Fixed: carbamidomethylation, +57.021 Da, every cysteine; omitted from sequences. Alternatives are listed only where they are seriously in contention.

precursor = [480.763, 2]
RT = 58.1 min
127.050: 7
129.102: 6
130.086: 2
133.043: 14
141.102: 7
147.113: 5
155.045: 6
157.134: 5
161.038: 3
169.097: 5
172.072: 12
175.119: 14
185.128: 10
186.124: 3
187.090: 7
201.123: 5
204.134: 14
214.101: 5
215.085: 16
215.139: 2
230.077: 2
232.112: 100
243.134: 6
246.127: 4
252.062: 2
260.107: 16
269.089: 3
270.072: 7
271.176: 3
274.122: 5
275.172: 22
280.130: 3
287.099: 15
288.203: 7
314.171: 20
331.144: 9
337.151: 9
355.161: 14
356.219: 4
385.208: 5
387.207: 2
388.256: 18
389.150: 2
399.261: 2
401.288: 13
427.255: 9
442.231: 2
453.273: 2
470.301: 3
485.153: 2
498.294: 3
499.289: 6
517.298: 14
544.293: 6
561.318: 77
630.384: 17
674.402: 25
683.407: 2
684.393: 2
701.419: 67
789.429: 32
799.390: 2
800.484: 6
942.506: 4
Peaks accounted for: y1-H2O = 129.10, y1-NH3 = 130.09, a1 = 133.04, y1 = 147.11, internal AL-CO = 157.13, internal AL = 185.13, y2-H2O = 186.12, y2 = 204.13, internal LE-CO = 215.14, a2 = 232.11, internal LE = 243.13, b2 = 260.11, y3 = 275.17, internal ALE = 314.17, b3 = 331.14, internal LEL = 356.22, y4 = 388.26, internal ALEL = 427.26, y5-H2O = 499.29, y5 = 517.30, y6 = 630.38, y7-H2O = 683.41, y7-NH3 = 684.39, y7 = 701.42, y8 = 800.48
Candidates:
1. CVALELAGK (0.99)
Mods: only the fixed ones
Molecular formula: C41H73N11O13S
Calculated mass: 959.5110 Da
Observed mass: 959.511 Da
Order taken from the database: none

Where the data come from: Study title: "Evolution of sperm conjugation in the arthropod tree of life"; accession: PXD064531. Recorded for this sample: organism: Cuerna striata; material: spermatostyles (pooled from several males); extract: SDS-PAGE gel slice, in-gel tryptic digest; fraction: gel slice 4. The digesting enzyme was trypsin. Acquisition was done on Orbitrap Fusion Lumos.